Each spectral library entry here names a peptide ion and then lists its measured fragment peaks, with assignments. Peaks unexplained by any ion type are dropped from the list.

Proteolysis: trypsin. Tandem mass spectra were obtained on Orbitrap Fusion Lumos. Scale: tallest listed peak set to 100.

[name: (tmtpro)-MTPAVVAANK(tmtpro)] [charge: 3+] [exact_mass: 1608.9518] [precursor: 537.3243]
# mz,norm. int.,annotation
705.390,100,b4+
804.459,63,b5+
565.362,40,y2+
451.318,30,y1+
636.398,29,y3+
707.439,17,y4+
305.214,14,intact tag
436.255,12,b1+
776.462,9,a5+
677.398,9,a4+
519.291,7,b2-H2O+
548.335,7,y2-NH3+
619.368,4,y3-NH3+
903.531,4,b6+
690.410,4,y4-NH3+
283.184,4,y2++
408.259,2,a1+
Probability: 0.99